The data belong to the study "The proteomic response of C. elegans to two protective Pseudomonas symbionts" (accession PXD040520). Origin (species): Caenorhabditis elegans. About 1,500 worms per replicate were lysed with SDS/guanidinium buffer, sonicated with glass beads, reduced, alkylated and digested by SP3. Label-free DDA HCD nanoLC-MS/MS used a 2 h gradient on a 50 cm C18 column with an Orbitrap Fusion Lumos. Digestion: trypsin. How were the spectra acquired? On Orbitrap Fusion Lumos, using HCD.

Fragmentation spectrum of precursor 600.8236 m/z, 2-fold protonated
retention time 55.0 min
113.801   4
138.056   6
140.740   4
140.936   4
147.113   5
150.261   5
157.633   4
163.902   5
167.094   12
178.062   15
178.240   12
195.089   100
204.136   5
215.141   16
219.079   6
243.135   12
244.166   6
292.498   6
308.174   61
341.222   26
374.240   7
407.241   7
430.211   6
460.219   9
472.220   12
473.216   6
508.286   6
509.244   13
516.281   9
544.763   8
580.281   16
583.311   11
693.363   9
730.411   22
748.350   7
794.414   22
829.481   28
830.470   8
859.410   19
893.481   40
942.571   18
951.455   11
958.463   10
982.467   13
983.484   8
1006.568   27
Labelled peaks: y1 147.113, y2 204.136, y5 509.244, y6 580.281, y7 693.363, y8 794.414, y9 893.481, y10 1006.568, b2 195.089, b3 308.174, b4 407.241, b5 508.286, y6-CH4SO 516.281, y8-CH4SO 730.411, y9-CH4SO 829.481, y10-CH4SO 942.571, a2 167.094, internal-TI 215.141, internal-M(+15.99)A 219.079
Top hit: GHIVTIASM(+15.99)AGK
Reliability: favoured
Alternatives: GHLVTIASM(+15.99)AGK - outside chance
Mass alone cannot separate the I and L versions.
Precursor neutral mass: 1199.633 Da